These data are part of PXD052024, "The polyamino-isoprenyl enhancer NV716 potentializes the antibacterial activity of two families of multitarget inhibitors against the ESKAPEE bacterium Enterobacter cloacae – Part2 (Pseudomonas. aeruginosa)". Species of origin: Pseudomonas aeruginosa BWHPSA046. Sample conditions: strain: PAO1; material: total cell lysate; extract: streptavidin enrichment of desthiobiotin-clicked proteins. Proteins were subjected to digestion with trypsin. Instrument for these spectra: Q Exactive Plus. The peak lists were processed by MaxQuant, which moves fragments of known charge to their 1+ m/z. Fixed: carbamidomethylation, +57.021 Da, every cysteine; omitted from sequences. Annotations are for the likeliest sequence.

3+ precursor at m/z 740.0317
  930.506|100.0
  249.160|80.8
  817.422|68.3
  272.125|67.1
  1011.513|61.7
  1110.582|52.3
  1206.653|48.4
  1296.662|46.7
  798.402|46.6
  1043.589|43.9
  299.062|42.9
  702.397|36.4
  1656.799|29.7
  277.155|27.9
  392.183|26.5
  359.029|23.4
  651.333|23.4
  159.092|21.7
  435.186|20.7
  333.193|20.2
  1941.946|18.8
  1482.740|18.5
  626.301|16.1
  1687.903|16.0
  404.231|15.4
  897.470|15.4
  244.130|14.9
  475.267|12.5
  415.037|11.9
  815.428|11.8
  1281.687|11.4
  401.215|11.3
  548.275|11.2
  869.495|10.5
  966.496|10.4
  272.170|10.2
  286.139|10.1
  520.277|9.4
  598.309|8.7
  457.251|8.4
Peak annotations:
272.170  y2
457.251  y4
651.333  y6
798.402  y7
897.470  y8
1011.513  y9
1110.582  y10
1296.662  y11
1482.740  y12
1656.799  y14
1941.946  y17
277.155  b2
392.183  b3
249.160  a2
286.139  internal DAV
159.092  imm(W)
Shortlist:
1. YIDAVSSWWVNVFGHANPR: 0.99
Modified residues: none; Elemental formula: C104H144N28O27; Intensity explained: 44%; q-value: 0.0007; Taxon: Pseudomonas aeruginosa; Observed mass: 2217.073 Da